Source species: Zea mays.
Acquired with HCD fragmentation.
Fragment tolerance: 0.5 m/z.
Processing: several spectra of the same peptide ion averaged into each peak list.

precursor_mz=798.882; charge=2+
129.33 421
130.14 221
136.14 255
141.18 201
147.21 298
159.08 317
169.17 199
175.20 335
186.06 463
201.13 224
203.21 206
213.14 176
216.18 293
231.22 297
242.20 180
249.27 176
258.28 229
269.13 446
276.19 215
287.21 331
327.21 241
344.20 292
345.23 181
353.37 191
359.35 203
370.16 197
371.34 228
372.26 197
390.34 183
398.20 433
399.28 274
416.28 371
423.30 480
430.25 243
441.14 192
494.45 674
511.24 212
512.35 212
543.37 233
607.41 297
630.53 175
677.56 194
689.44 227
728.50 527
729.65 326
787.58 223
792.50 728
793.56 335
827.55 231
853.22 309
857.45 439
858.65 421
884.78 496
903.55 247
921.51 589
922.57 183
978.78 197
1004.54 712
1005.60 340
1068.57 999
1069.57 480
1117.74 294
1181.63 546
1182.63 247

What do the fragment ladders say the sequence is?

Given a precursor m/z of 798.882 and a charge of 2+, the neutral mass equals 1595.749 Da.

Take water plus a proton (19.018) as the start and read the y series from the C-terminus:
y1 147.21: +128.19 = K/Q
y2 276.19: +128.98 = E
y3 423.30: +147.11 = tentatively F, or M(+15.99)
y4 494.45: +71.15 = A
y5 607.41: +112.96 = L/I
y7 792.50: +185.09 = possibly A + N, or G + K/Q
y8 921.51: +129.01 = E
y9 1068.57: +147.06 = F
y10 1181.63: +113.06 = L/I
Between the last y ion and the whole peptide (MH+): 415.13 = a stretch of undetermined residues

Start at 1.007 (a proton) and follow the b series from the N-terminus:
b2 186.06: +185.05 = possibly A + N, or G + K/Q
b3 287.21: +101.15 = T
b4 416.28: +129.07 = E

Putting the steps together: (185.05 Da)TELFE(185.09 Da)LA(147.11 Da)E(K/Q). This is not a full sequence. Each L may be isoleucine.

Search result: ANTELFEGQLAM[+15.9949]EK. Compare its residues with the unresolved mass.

Gap 185.05 -> AN (185.080)
Gap 185.09 -> GQ (185.080)
Gap 147.11 -> M[+15.9949] (147.035)
Peptide mass: 1595.750 Da (calculated).

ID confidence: almost certain
Fragment matches: y1 = 147.21; b2-NH3 = 169.17; b2 = 186.06; y2-H2O = 258.28; b3-H2O = 269.13; y2 = 276.19; b3 = 287.21; b4-H2O = 398.20; b4 = 416.28; y3 = 423.30; y4 = 494.45; b5-H2O = 511.24; y5 = 607.41; y7 = 792.50; y7 13C = 793.56; y8-H2O = 903.55; y8 = 921.51; y8 13C = 922.57; y9 = 1068.57; y9 13C = 1069.57; y10 = 1181.63; y10 13C = 1182.63